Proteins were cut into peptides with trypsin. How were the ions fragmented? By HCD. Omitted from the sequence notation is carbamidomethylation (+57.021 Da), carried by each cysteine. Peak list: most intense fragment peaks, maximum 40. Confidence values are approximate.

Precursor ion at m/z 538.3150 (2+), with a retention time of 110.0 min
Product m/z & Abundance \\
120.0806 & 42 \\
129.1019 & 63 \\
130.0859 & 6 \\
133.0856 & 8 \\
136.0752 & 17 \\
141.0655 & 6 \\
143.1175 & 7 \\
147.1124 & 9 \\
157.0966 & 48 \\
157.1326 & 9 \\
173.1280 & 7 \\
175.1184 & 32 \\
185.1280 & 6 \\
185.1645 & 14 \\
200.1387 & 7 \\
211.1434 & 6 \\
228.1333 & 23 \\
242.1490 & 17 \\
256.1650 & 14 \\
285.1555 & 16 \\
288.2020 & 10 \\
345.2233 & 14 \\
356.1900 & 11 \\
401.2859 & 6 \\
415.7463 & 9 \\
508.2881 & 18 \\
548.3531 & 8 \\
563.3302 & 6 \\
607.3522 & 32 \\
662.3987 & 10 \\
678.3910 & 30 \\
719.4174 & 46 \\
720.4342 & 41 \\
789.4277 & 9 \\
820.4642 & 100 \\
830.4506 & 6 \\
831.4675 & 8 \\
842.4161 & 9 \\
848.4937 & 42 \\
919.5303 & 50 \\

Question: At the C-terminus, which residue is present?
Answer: The residue is arginine (R).

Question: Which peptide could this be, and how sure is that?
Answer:
  [Carbamyl]-IVTGNFILR 99%

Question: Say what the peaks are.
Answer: 820.4642 [y7], 129.1019 [a1], 919.5303 [y8], 157.0966 [b1], 719.4174 [y6], 120.0806 [imm F], 175.1184 [y1], 256.1650 [b2], 288.2020 [y2], 662.3987 [y5], 548.3531 [y4], 401.2859 [y3]